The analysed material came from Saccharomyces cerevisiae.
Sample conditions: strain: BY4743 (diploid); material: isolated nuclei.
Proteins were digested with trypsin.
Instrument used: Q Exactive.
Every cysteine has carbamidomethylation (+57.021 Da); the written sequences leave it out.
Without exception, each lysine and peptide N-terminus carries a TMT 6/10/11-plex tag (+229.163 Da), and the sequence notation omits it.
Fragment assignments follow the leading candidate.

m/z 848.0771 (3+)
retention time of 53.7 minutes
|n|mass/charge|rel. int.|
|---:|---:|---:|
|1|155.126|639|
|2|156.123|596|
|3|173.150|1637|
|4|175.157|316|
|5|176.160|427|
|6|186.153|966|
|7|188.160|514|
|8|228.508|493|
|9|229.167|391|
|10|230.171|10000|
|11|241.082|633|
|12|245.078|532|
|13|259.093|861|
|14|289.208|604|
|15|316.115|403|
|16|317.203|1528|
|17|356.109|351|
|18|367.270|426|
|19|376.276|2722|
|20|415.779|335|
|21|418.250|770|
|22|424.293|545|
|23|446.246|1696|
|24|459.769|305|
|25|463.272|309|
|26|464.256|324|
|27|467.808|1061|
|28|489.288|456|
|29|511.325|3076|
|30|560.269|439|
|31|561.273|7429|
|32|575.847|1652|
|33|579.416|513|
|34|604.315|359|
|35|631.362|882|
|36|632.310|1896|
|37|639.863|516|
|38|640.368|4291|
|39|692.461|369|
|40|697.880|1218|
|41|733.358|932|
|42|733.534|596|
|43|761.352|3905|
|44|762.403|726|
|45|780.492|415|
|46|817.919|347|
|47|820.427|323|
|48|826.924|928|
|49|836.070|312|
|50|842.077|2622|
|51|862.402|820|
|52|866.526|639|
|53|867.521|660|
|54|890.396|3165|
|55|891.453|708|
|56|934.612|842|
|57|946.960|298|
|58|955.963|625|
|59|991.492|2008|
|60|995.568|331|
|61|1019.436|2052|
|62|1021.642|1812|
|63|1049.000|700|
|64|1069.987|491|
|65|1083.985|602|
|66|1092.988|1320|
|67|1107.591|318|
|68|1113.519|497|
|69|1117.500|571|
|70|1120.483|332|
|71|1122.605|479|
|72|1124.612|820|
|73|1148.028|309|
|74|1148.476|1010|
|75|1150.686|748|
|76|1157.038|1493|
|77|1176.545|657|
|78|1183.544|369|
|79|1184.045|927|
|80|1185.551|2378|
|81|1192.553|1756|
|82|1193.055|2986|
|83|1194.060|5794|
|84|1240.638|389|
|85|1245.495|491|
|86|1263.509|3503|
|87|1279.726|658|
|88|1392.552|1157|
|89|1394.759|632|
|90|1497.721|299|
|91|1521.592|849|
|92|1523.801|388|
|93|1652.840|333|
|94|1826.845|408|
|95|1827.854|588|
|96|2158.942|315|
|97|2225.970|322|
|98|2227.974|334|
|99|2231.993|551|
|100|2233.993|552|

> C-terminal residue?
K, that is, lysine.

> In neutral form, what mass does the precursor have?
It comes to 2541.209 Da, via (m/z − 1.00728) × 3.

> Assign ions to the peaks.
y1 +K 376.276; y2 +K 733.534; y2^2 367.270; y3^2 +N 424.293; y4 +S 934.612; y4^2 467.808; y5 +S 1021.642; y5^2 511.325; y6 +E 1150.686; y6^2 575.847; y7 +E 1279.726; y7^2 640.368; y8 +D 1394.759; y8^2 697.880; y9 +E 1523.801; y9^2 762.403; y10 +E 1652.840; y10^2 826.924; y11^2 +E 891.453; y12^2 +E 955.963; y13^2 +A 991.492; y14^2 +D 1049.000; y15^2 +E 1113.519; b1 +S 317.203; b2 +E 446.246; b3 +D 561.273; b4 +A 632.310; b5 +E 761.352; b6 +E 890.396; b7 +E 1019.436; b8 +E 1148.476; b9 +D 1263.509; b10 +E 1392.552; b11 +E 1521.592; b15^2 1083.985; y3-17^2 415.779; y7-18^2 631.362; y10-18^2 817.919; y12-18^2 946.960; b9-18 1245.495; a1 289.208; a2 418.250; a4 604.315; a5 733.358; a6 862.402; a8 1120.483; precursor-18^3 842.077; int EE-18 241.082; int ED 245.078; int EE 259.093; int EDA 316.115; intact tag 230.171

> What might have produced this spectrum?
#1 SEDAEEEEDEESSNKK: 0.99

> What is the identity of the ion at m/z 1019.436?
The identity of the m/z 1019.436 peak is b7: the first 7 residues (SEDAEEE), charge 1+.

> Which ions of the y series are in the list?
y1, y2, y3, y4, y5, y6, y7, y8, y9, y10, y11, y12, y13, y14 and y15.